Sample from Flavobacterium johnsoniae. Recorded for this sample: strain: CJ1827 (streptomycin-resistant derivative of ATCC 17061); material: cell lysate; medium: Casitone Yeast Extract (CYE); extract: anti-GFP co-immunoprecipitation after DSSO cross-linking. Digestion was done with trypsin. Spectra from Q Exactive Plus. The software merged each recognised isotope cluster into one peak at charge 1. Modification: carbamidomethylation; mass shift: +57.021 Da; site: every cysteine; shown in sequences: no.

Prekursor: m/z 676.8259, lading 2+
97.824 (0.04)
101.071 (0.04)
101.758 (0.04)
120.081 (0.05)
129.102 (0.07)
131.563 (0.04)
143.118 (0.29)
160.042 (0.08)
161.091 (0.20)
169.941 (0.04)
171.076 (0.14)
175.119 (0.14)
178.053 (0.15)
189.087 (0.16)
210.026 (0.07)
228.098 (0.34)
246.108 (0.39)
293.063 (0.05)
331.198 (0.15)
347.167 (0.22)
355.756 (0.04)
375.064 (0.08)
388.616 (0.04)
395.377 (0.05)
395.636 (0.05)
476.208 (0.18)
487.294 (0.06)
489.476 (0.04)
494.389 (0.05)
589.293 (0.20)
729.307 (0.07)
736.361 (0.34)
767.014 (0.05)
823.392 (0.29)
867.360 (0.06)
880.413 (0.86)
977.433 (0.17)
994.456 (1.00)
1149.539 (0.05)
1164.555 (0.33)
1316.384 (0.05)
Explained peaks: y1 at 175.119, y3 at 347.167, y4 at 476.208, y5 at 589.293, y6 at 736.361, y7 at 823.392, y8 at 880.413, y9 at 994.456, y11 at 1164.555, b2 at 189.087, b3 at 246.108, y9-NH3 at 977.433, b2-H2O at 171.076, b3-H2O at 228.098, a2 at 161.091, imm F at 120.081
Best hit: TSGLNGSFIEGDR
Est. probability: 0.99
Other possibilities: n/a
Modified residues: none; Theoretical neutral mass: 1351.6368 Da; Precursor error: +0.3 ppm; Share of listed intensity explained: 74%; Bonds covered: 10 of 12; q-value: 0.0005; Protein match: Iron complex outermembrane recepter protein (SAMN05444388_10520, A0A1M5NI94); Residues the ladder does not order: T1-S2, G11-D12